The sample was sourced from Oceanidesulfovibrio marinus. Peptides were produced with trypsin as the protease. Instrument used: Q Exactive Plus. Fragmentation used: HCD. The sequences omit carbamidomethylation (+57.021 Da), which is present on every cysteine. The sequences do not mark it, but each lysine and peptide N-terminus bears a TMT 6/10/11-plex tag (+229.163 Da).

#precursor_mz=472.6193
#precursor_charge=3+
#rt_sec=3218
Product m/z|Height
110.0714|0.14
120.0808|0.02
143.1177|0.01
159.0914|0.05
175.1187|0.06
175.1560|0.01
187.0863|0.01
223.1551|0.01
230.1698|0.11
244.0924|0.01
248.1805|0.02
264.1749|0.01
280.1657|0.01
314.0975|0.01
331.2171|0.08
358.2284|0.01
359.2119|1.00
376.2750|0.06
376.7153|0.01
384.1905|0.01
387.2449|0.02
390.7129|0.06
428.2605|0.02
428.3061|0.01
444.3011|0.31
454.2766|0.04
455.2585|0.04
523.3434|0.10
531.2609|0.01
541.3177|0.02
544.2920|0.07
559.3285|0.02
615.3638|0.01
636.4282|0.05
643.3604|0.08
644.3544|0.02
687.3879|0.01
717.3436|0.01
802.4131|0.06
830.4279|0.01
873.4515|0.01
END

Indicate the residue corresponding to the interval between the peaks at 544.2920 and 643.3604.
Observed difference: 99.0684. Matching residue: valine (V). Residue mass: 99.0684.

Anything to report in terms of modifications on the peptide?
Nope.

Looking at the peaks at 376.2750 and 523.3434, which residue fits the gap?
Observed difference: 147.0684. Matching residue: phenylalanine (F). Residue mass: 147.0684.

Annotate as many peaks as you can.
mz,ion
376.2750,y1 +K
523.3434,y2 +F
636.4282,y3 +I
387.2449,y4^2 +H
544.2920,b3 +ANE
643.3604,b4 +V
390.7129,b5^2 +H
615.3638,a4
110.0714,imm(H)
120.0808,imm(F)
230.1698,tag ion

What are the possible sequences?
ANEVHIFK
P(correct): 99%

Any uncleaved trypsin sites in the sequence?
None.

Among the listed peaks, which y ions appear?
y1, y2, y3 and y4.